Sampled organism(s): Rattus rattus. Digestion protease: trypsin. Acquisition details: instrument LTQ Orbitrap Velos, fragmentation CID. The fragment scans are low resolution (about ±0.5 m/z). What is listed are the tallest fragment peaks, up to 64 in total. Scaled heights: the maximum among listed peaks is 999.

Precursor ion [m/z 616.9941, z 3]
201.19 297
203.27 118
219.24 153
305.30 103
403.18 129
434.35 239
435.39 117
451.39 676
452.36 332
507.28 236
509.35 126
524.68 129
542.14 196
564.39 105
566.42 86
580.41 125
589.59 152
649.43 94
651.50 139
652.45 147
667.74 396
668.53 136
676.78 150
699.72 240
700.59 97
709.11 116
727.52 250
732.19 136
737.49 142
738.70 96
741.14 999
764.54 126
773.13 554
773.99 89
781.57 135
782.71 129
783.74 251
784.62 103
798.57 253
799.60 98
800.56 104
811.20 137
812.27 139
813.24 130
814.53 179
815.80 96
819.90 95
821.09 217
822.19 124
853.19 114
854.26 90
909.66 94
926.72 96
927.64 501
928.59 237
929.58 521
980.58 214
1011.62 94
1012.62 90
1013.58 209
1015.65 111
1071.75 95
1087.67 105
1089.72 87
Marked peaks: 434.35 y1-NH3, 451.39 y1, 509.35 b2, 566.42 y2, 580.41 a3, 699.72 y9^2 or b9^2, 737.49 b4, 980.58 b6
Hits:
* (+304.21)-FGVEQDRM(+15.99)DK(+304.21) (strong, 90%)
PTMs: an iTRAQ 8-plex tag on the N-terminus, oxidation on M8 and an iTRAQ 8-plex tag on K10
Elemental formula: C65[13C]14H129N21[15N]2O25S
Theoretical neutral mass: 1847.9661 Da
Precursor error: -3.0 ppm
Cleavages seen: 5 of 9
Observed mass: 1847.960 Da